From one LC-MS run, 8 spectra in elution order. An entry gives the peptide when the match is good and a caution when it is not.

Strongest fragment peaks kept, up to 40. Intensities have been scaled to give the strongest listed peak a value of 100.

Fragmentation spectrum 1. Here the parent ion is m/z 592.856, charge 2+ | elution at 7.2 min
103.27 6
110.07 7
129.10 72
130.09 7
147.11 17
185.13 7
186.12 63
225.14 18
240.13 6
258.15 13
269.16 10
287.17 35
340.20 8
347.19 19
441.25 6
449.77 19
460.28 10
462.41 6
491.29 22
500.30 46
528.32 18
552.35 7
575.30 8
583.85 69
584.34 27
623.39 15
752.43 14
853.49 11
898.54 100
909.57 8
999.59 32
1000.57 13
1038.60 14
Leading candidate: unidentified

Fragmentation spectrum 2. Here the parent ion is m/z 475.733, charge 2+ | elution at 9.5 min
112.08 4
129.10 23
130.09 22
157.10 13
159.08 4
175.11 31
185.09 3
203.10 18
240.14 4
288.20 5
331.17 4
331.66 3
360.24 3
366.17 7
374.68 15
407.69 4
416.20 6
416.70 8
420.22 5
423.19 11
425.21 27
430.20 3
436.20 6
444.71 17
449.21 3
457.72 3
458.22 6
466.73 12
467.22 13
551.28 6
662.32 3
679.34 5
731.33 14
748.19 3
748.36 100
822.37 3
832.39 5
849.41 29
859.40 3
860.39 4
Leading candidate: no reliable match

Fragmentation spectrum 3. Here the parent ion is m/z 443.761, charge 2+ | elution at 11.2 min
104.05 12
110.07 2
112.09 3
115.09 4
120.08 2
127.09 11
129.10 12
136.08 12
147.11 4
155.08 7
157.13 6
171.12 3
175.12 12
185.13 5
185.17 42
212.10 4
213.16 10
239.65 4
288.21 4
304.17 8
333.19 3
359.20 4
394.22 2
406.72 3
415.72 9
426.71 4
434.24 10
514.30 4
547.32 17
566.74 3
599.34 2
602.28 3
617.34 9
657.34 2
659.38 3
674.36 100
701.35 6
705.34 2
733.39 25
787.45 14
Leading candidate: VLGAGVGASR (75%)
Peak annotations: 112.09 immonium R-NH3; 171.12 internal LG; 175.12 y1; 185.17 a2; 213.16 b2; 333.19 y3; 394.22 y9++; 617.34 y7; 657.34 y8-NH3; 674.36 y8; 787.45 y9
Probable co-eluting peptide: GPGELTGTR/2 at m/z 444.24, with 155.08 b2; 212.10 b3; 434.24 y4; 547.32 y5; 733.39 y7

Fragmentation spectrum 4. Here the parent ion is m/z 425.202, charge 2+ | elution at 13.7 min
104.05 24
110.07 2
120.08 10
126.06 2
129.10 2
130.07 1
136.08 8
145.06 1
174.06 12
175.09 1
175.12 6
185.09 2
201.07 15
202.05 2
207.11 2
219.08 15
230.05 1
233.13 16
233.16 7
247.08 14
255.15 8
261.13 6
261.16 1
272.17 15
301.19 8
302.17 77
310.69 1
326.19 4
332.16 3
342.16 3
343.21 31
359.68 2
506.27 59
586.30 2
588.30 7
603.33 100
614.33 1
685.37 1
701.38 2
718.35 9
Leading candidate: MDPYAPR (95%)
Molecular formula: C37H56N10O11S
Calculated mass: 848.3851 Da
Explained intensity: 82%
Cleavages seen: 6 of 6
Peak annotations: 104.05 immonium M; 136.08 immonium Y; 175.12 y1; 219.08 a2; 233.13 internal PY-CO; 247.08 b2; 255.15 y2-NH3; 261.13 internal PY; 272.17 y2; 302.17 y5++; 326.19 y3-NH3; 332.16 internal PYA; 343.21 y3; 359.68 y6++; 506.27 y4; 586.30 y5-NH3; 603.33 y5; 718.35 y6

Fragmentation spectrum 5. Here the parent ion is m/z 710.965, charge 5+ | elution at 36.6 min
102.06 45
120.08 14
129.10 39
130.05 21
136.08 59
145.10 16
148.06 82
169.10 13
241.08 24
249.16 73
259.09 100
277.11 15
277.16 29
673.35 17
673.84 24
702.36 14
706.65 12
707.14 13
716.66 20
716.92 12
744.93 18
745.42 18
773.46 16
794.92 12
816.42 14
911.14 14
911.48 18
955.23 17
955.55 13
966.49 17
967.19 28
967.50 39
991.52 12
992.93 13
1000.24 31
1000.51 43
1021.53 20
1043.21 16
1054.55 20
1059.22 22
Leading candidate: no reliable match

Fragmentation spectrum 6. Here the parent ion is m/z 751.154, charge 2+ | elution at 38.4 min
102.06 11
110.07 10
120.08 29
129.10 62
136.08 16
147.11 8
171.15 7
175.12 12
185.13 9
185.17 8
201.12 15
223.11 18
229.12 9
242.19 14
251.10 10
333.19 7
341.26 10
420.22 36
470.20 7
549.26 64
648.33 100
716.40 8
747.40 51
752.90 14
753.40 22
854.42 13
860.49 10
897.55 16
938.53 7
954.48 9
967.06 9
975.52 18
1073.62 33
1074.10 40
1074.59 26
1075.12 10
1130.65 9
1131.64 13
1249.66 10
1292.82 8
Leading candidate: none found

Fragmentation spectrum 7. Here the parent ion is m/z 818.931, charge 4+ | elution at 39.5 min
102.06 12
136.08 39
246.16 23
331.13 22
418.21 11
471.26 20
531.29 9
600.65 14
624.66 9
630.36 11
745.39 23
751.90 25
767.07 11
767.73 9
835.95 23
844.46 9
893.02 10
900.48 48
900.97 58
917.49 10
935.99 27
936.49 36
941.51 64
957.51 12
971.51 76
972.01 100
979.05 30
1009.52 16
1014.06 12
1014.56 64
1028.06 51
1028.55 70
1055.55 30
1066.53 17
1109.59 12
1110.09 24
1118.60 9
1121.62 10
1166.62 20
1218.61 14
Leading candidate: [Acetyl]-FTKETIEDLRGGLPAEAALYNPVDVLGDAR (75%) or FTK[Acetyl]ETIEDLRGGLPAEAALYNPVDVLGDAR (20%)
The site of the modification is ambiguous.
Peak annotations (best match): 102.06 immonium E; 136.08 immonium Y; 246.16 y2; 418.21 y4; 471.26 y9++; 531.29 y5; 600.65 b16+++; 630.36 y6; 745.39 y7; 751.90 b13++; 835.95 b15++; 844.46 y8; 900.48 b16++; 900.97 b16++ 13C; 935.99 b17++; 936.49 b17++ 13C; 941.51 y9; 971.51 b18++; 972.01 b18++ 13C; 1028.06 b19++; 1028.55 y29+++; 1055.55 y10; 1109.59 b20++; 1110.09 b20++ 13C; 1166.62 b21++; 1218.61 y11

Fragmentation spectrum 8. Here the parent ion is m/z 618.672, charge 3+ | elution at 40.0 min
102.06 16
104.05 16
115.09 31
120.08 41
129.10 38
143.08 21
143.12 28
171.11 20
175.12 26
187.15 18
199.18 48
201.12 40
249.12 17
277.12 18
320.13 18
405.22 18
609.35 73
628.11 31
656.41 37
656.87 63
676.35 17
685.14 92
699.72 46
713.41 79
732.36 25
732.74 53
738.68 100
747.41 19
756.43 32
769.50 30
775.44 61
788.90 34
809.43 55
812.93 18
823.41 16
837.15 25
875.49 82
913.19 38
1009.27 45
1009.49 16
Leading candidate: no peptide assigned

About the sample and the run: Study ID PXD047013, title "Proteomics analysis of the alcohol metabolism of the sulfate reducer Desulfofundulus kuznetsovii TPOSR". Sample origin: Desulfofundulus sp. TPOSR. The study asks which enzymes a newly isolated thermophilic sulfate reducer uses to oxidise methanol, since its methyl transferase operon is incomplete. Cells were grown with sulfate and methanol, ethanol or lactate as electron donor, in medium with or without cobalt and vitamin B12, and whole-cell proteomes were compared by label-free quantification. Experimental condition: strain: TPOSR (DSM 110707); genome: GCF_011393055.1; material: cells; treatment: lactate (20 mM) as electron donor; time: mid-exponential phase. The peptides come from proteins digested with trypsin. Fragment spectra were generated by HCD and measured on Orbitrap Exploris 480.